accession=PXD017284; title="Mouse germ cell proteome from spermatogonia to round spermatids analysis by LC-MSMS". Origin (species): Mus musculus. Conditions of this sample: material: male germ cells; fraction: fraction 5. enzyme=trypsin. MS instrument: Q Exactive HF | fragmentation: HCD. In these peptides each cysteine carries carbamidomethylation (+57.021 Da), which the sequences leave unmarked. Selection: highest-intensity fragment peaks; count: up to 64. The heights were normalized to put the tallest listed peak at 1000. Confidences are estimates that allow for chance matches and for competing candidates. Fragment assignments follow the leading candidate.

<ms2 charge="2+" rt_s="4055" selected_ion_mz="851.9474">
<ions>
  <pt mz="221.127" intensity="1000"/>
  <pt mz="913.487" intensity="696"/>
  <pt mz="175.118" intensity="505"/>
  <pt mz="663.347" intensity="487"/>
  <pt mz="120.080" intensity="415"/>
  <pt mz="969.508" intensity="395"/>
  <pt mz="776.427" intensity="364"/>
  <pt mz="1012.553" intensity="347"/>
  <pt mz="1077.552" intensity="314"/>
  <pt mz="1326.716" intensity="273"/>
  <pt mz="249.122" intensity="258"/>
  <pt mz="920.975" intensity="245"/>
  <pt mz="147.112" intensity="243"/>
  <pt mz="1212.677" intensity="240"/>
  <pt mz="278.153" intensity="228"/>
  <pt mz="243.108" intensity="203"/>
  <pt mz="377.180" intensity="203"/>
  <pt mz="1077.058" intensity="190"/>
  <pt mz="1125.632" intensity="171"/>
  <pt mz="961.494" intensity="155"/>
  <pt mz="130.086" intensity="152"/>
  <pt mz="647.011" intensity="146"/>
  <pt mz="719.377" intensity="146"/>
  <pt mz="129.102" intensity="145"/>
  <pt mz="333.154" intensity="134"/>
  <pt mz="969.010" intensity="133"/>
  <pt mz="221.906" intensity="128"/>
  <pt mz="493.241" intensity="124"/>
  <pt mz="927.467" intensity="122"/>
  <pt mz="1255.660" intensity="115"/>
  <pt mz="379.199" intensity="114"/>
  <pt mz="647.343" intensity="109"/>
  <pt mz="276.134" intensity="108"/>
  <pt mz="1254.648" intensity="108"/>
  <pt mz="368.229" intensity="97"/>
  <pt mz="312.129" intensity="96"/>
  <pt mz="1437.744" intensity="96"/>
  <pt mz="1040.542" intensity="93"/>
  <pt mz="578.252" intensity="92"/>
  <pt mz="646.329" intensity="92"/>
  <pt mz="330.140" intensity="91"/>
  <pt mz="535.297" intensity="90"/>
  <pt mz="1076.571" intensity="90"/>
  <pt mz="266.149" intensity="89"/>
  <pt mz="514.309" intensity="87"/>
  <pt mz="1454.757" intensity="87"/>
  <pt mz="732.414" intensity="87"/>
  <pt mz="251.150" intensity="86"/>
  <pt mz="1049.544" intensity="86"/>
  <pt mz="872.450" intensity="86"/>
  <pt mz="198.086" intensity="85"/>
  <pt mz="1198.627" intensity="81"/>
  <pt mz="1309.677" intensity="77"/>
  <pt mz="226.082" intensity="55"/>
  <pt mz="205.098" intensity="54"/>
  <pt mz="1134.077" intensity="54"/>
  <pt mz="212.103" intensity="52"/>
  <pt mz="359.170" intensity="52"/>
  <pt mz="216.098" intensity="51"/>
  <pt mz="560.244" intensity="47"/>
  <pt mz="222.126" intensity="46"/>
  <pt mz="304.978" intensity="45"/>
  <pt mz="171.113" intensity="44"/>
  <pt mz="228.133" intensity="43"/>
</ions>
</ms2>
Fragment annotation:
147.112,y1 +K
278.153,y2 +M
379.199,y3 +T
493.241,y4 +N
663.347,y6 +GL
776.427,y7 +L
913.487,y8 +H
1012.553,y9 +V
1125.632,y10 +L
1212.677,y11 +S
1326.716,y12 +N
1454.757,y13 +Q
249.122,b2 +TF
377.180,b3 +Q
578.252,b5 +NS
927.467,b8 +LVH
1040.542,b9 +L
129.102,y1-H2O
130.086,y1-NH3
646.329,y6-NH3
1309.677,y12-NH3
1437.744,y13-NH3
719.377,y13-NH3++
359.170,b3-H2O
560.244,b5-H2O
221.127,a2
171.113,internal LG
198.086,internal NT-H2O
216.098,internal NT
228.133,internal LN
243.108,internal QN
251.150,internal HL
276.134,internal FQ
312.129,internal QNS-H2O
330.140,internal QNS
120.080,F immonium
Matches:
#1 TFQNSLVHLGLNTMK - firm
PTMs: none; Calculated mass: 1701.8872 Da; Precursor mass error: -4.1 ppm; Backbone bonds with an ion: 12 of 14; Protein match: ATPase family gene 2 protein homolog A (Afg2a, Q3UMC0); Residues: 61-75; Organism: Mus musculus; Precursor neutral mass: 1701.880 Da
Further peaks fit a co-eluting peptide: FGQAATMEGIGAIGGTPPAFNRPAPGAEFAPNKR/4 at m/z 850.43, with y1 175.118, b2 205.098, b3 333.154, y4 514.309, y6 732.414, y12 1254.648